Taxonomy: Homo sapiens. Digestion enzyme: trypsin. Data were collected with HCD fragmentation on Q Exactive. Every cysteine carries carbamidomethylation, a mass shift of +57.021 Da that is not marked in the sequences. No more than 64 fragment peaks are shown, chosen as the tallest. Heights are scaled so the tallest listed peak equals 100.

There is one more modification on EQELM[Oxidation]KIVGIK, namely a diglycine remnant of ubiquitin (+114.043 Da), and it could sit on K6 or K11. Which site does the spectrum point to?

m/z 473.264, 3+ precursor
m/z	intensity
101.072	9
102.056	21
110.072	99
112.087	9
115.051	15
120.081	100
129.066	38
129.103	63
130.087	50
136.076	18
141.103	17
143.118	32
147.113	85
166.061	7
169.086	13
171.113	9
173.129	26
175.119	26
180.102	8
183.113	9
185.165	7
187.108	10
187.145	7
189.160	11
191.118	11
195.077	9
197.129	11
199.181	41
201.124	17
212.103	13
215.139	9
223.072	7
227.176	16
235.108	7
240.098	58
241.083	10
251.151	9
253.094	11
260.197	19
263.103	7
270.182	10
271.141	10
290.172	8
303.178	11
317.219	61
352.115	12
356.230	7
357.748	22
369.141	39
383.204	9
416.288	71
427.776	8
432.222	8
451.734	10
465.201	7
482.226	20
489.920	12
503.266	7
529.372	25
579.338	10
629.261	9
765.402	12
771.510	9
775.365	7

So it is K6: EQELM[Oxidation]K[GG]IVGIK. With the modification on K6 there is a fit to y1 at 147.113, y3 at 317.219 and y4 at 416.288; with it on K11 there is not.

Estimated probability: 99%
Assignments:
  147.11 y1
  260.20 y2
  317.22 y3
  416.29 y4
  529.37 y5
  771.51 y6
  129.10 y1-H2O
  130.09 y1-NH3
  240.10 b2-H2O
  241.08 b2-NH3
  369.14 b3-H2O
  482.23 b4-H2O
  629.26 b5-H2O
  102.06 a1
  270.18 internal IVG
  503.27 internal LM[Oxidation]K[GG]
  101.07 Q immonium